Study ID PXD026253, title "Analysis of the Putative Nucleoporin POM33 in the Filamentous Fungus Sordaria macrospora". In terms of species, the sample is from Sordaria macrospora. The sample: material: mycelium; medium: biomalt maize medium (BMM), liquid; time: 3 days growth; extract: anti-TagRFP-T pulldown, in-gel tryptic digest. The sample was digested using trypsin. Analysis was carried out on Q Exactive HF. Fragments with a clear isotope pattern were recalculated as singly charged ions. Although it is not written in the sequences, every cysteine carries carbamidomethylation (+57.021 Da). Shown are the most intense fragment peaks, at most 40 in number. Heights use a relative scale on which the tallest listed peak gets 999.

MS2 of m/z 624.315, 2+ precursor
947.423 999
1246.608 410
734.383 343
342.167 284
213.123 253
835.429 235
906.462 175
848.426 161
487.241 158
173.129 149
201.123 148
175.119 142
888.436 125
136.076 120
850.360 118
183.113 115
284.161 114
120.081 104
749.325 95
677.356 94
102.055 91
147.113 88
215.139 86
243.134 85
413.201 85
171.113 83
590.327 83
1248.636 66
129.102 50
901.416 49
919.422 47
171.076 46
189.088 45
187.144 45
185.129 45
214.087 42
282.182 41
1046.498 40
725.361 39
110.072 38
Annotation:
102.055  E immonium
175.119  y(1)
185.129  a(2)
213.123  b(2)
342.167  b(3)
413.201  b(4)
590.327  y(6)
677.356  y(7)
734.383  y(8)
835.429  y(9)
906.462  y(10)
Best hit: (fo)-ALEATGSSSGAIR, high
Mods: formylation on the N-terminus; Chemical formula: C50H86N16O21; Monoisotopic mass: 1246.6153 Da; Matched intensity: 33%; Bonds covered: 7 of 12; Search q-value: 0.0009; From protein: Peptidyl-prolyl cis-trans isomerase (SMACR_01404, A0A8S8ZUD7); Location: 198-210; Residues the ladder does not order: A1-L2, S8-I12